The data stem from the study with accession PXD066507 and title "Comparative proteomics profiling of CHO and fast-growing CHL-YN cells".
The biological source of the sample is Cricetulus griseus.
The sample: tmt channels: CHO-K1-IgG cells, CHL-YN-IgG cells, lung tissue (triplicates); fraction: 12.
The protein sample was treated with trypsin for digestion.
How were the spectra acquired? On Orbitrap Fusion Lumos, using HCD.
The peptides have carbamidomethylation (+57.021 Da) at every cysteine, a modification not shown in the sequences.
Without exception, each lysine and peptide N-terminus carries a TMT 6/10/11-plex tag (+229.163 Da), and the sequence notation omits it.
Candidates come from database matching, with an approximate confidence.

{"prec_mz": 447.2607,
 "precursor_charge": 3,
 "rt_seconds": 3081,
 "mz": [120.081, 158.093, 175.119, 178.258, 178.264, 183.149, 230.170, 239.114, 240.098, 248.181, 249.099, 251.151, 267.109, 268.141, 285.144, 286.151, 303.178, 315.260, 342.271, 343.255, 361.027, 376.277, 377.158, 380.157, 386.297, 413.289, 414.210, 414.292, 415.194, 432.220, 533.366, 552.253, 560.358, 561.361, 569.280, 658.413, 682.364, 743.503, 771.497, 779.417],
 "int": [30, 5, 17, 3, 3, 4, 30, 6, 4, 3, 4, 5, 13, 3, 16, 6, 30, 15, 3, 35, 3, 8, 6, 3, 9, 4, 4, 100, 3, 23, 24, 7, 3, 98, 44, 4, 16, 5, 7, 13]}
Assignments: 175.119: y1+ | 303.178: y2+ | 432.220: y3+ | 569.280: y4+ | 285.144: y4++ | 682.364: y5+ | 779.417: y6+ | 343.255: b1+ | 414.292: b2+ | 561.361: b3+ | 658.413: b4+ | 771.497: b5+ | 158.093: y1-NH3+ | 286.151: y2-NH3+ | 414.210: y3-H2O+ | 415.194: y3-NH3+ | 552.253: y4-NH3+ | 315.260: a1+ | 386.297: a2+ | 533.366: a3+ | 743.503: a5+ | 239.114: internal HE-CO | 249.099: internal HE-H2O | 251.151: internal LH | 267.109: internal HE | 120.081: immonium F | 230.170: intact tag
Proposed peptide: IAFPLHEQR
Confidence in the match: very strong
Other candidates: none
Modifications: only the fixed ones
Calculated mass: 1338.7611 Da
Precursor error: -0.6 ppm
Intensity explained: 92%
Backbone bonds with an ion: 8 of 8
Protein match: Lon protease homolog, mitochondrial (Lonp1, A0A9J7G0I4)
Position in protein: 945-953
Measured neutral mass: 1338.760 Da
Stretches of unproven order: none